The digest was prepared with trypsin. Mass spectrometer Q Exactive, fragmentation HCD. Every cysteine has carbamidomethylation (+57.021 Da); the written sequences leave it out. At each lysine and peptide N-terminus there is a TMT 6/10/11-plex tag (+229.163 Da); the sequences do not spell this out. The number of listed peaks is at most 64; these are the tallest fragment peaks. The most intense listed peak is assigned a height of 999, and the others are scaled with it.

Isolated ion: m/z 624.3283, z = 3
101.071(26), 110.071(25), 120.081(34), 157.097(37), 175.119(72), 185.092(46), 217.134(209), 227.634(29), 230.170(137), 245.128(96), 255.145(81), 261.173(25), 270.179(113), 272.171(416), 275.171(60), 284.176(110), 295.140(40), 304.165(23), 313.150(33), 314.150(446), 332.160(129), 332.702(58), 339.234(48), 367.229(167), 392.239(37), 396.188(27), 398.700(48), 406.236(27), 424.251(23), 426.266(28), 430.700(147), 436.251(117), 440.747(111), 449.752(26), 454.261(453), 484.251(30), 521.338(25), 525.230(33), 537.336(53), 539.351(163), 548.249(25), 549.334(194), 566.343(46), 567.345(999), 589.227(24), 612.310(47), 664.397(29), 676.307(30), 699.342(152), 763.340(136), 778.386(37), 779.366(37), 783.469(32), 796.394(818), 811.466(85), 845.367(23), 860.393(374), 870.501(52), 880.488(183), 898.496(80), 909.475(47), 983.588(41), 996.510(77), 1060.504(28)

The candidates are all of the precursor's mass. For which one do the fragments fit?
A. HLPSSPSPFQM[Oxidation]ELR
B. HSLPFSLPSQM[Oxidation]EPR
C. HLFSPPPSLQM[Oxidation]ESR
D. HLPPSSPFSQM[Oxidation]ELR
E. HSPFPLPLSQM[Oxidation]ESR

B, sequence HSLPFSLPSQM[Oxidation]EPR. Series b and y, matched ions: 4 for A, 19 for B, 6 for C, 3 for D and 4 for E.

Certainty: confident, 99%
Marked peaks: 567.35 is b3, 796.39 is y7-CH4SO, 454.26 is b2, 314.15 is internal PFS-H2O, 272.17 is y2, 860.39 is y7, 217.13 is internal PF-CO, 549.33 is b3-H2O, 880.49 is b6-H2O, 367.23 is b1, 539.35 is a3, 699.34 is y6-CH4SO, 430.70 is y7²⁺, 230.17 is tag ion, 763.34 is y6, 332.16 is internal PFS, 436.25 is b2-H2O, 440.75 is b6-H2O²⁺, 284.18 is b3²⁺, 245.13 is internal PF, 811.47 is b5, 255.15 is y2-NH3, 898.50 is b6, 996.51 is y9-CH4SO, 175.12 is y1, 275.17 is b3-H2O²⁺, 332.70 is b4²⁺, 870.50 is a6, 339.23 is a1, 398.70 is y7-CH4SO²⁺, 612.31 is y5-CH4SO, 909.48 is y8-CH4SO, 185.09 is internal PS, 295.14 is internal PSQ-H2O, 157.10 is internal PS-CO, 120.08 is immonium F, 313.15 is internal PSQ, 783.47 is a5, 676.31 is y5, 484.25 is y4-CH4SO, 227.63 is b2²⁺, 664.40 is b4, 1060.50 is y9, 426.27 is a2, 406.24 is b5²⁺, 449.75 is b6²⁺, 101.07 is immonium Q, 110.07 is immonium H, 548.25 is y4, 589.23 is internal PSQM[Oxidation]E